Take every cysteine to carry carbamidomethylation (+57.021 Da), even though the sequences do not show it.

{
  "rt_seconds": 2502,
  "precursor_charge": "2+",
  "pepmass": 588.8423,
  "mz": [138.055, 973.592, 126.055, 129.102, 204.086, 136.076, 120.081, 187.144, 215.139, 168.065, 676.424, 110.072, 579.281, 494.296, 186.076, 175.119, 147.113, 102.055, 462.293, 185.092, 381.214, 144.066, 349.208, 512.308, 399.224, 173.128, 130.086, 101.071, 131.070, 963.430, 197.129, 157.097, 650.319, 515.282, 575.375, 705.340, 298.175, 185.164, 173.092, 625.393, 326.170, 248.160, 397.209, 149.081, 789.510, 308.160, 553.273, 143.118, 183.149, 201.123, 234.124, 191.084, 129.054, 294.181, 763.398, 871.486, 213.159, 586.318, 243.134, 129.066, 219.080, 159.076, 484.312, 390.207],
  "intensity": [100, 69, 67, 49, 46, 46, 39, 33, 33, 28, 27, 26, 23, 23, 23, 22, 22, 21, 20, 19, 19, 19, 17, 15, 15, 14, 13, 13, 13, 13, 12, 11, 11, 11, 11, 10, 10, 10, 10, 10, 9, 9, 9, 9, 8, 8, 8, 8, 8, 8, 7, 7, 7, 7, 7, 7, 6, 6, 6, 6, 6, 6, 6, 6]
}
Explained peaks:
147.113: y1 +K
248.160: y2 +T
349.208: y3 +T
462.293: y4 +I
575.375: y5 +I
676.424: y6 +T
789.510: y7 +I
185.092: b2 +SP
298.175: b3 +I
399.224: b4 +T
512.308: b5 +I
625.393: b6 +I
129.102: y1-H2O
130.086: y1-NH3
381.214: b4-H2O
494.296: b5-H2O
157.097: a2
484.312: a5
138.055: HexNAc fragment oxonium
144.066: HexNAc fragment oxonium
168.065: HexNAc-2H2O oxonium
186.076: HexNAc-H2O oxonium
204.086: HexNAc oxonium
973.592: Y0
187.144: internal IT-CO
197.129: internal IT-H2O
215.139: internal IT
Top candidate: SPITIITTK with O-linked sugar of composition HexNAc1 (+203.079 Da) (unlocalised), probability 0.90

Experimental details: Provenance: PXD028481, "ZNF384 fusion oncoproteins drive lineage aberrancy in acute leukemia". Source species: Homo sapiens. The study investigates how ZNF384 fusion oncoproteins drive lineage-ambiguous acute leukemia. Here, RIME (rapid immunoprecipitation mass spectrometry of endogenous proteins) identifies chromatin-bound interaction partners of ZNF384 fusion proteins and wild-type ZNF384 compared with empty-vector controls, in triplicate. Protein cleavage by trypsin. For these measurements the instrument was Q Exactive and fragmentation was done by HCD.